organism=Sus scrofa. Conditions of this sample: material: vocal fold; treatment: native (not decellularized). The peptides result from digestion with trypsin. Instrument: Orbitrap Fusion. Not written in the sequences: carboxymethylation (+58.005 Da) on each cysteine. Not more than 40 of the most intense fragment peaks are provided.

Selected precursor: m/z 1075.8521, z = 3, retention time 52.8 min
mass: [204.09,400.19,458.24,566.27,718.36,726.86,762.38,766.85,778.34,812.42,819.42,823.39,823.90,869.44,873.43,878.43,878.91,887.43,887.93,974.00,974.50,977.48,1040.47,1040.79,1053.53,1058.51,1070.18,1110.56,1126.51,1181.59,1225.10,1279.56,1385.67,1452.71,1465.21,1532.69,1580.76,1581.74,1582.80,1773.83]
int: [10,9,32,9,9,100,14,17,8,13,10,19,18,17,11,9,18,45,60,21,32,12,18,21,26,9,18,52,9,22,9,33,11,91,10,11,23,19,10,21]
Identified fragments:
mz,ion
458.24,y4
566.27,b7
726.86,y16++
762.38,y17++
766.85,b17++
812.42,y8
823.39,b18++
869.44,y9
878.43,b20-H2O++
878.91,b20-NH3++
887.43,b20++
887.93,b20++ M+1
974.00,y22++
974.50,y22++ M+1
1053.53,y11
1058.51,b24++
1070.18,parent-NH3+++
1110.56,y12
1181.59,y13
1279.56,b14
1452.71,y16
1532.69,b17
1580.76,y18
1773.83,b20
Best candidate: GPSGPP(+15.99)GP(+15.99)DGNKGEPGVLGAP(+15.99)GTAGPSGPSGLPGER
Assignment confidence: 15%
Also possible: GPSGP(+15.99)P(+15.99)GPDGNKGEPGVLGAP(+15.99)GTAGPSGPSGLPGER (10%); GP(+15.99)SGPP(+15.99)GPDGNKGEPGVLGAP(+15.99)GTAGPSGPSGLPGER (5%)
Too few site-determining ions to place the modification firmly.
Observed mass: 3224.534 Da